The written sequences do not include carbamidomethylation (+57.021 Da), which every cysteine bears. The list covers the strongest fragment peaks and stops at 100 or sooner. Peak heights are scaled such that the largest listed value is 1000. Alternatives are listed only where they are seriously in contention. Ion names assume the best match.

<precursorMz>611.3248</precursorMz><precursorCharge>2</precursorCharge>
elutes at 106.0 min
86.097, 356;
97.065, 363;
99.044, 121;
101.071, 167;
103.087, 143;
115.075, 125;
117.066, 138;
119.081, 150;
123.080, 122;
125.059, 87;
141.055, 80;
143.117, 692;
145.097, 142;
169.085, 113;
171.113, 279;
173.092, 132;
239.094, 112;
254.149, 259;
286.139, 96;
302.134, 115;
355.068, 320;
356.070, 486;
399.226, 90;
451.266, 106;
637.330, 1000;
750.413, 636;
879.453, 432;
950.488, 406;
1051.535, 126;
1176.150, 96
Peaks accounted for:
y3+ 451.266
y5+ 637.330
y6+ 750.413
y7+ 879.453
y8+ 950.488
y9+ 1051.535
b2+ 171.113
b3-H2O+ 254.149
a2+ 143.117
internal TA-CO 145.097
internal TA 173.092
internal TAE 302.134
imm(L/I) 86.097
Plausible peptides: {"GITAELGEYLR": "99%"}
Modifications: none
Calculated monoisotopic mass: 1220.6401 Da
Matched intensity: 62%
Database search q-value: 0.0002
Species: Chlamydomonas reinhardtii
Order not shown by the fragments: G1-I2, G7-E8, Y9-R11

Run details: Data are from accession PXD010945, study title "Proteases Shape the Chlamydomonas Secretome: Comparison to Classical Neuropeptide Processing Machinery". Biological source: Chlamydomonas reinhardtii. The sample: material: soluble secretome of mating gametes; extract: SDS-PAGE gel slice, tryptic digest. Peptides were produced with trypsin as the protease. The data come from Orbitrap Fusion.